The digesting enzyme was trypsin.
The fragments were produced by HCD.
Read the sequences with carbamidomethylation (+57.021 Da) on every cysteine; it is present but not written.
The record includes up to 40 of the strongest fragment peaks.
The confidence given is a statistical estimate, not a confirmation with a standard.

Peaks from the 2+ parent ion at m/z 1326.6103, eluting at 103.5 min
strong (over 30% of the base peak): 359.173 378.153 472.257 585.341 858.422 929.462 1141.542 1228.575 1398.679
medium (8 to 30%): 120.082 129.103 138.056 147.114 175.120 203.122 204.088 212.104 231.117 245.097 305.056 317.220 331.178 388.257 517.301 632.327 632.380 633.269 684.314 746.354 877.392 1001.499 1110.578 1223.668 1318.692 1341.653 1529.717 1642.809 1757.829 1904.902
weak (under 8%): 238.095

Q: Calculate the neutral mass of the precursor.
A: It is 2651.206 Da, since (m/z − 1.00728) × 2 gives that value.

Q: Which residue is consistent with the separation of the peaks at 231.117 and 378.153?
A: The gap amounts to 147.036; the matching residue is methionine (M) with oxidation at residue mass 147.035.

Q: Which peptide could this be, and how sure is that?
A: {"MVM[+15.9949]PSWFDLMGLSPDAPEDEAGIK": "probable, 95%"}

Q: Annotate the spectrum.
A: {"y1": 147.114, "y3": 317.220, "y4": 388.257, "y5": 517.301, "y6": 632.327, "y8": 858.422, "y9": 929.462, "y11": 1141.542, "y12": 1228.575, "y13": 1341.653, "y14": 1398.679, "y15": 1529.717, "y16": 1642.809, "y17": 1757.829, "y18": 1904.902, "b2": 231.117, "b3": 378.153, "y1-H2O": 129.103, "a2": 203.122, "int(M[+15.9949]P)": 245.097, "int(PSWFD)": 633.269, "int(PSWFDL)": 746.354, "F immonium": 120.082}